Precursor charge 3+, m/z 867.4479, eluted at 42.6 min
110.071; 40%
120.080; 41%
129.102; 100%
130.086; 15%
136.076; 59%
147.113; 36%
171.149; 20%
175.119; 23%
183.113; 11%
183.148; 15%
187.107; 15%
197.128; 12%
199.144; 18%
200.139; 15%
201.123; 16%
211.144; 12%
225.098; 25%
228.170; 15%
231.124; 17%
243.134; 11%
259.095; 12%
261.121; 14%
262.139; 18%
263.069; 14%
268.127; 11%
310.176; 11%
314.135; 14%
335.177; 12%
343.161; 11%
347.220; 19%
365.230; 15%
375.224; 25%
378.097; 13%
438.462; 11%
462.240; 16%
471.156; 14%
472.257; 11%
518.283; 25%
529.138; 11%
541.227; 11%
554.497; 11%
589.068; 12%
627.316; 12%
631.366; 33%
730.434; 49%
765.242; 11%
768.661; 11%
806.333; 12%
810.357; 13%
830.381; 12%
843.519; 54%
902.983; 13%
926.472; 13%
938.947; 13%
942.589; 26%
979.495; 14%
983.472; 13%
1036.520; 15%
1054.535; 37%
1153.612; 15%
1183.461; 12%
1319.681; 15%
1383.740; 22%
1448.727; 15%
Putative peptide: VKHPSEFTQVGADM(+15.99)DVIVLE(+14.02)IDK
ID confidence: strong, 90%
Could also be: none in contention
Mods: oxidation on M14 and methylation on E20 | Molecular formula: C115H186N28O38S | Calculated monoisotopic mass: 2599.3204 Da | Cleavages seen: 13 of 22 | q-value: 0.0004 | Measured neutral mass: 2599.322 Da | Order not shown by the fragments: V1-K2, P4-T8, V10-A12, D13-D15
Matched peaks: 129.102: y1-H2O, 843.519: y7, 730.434: y6, 120.080: imm. F, 110.071: imm. H, 1054.535: b9, 147.113: y1, 631.366: y5, 942.589: y8, 375.224: y3, 518.283: y4, 1383.740: y13-CH4SO, 347.220: b3-H2O, 262.139: y2, 1036.520: b9-H2O, 365.230: b3, 130.086: y1-NH3, 1319.681: y11, 228.170: b2, 263.069: DM(+15.99) internal, 314.135: PSE internal, 378.097: DM(+15.99)D internal, 926.472: b8, 211.144: b2-NH3, 343.161: VGAD internal

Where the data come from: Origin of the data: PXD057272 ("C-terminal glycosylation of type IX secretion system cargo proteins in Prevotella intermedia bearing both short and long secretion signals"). Organism of origin: Prevotella intermedia ATCC 25611 = DSM 20706. The sample: strain: ATCC 25611; medium: brain-heart infusion and tryptic soy broth with hemin, vitamin K and cysteine; time: 24 h growth. The digesting enzyme was trypsin. MS used: Orbitrap Fusion Lumos.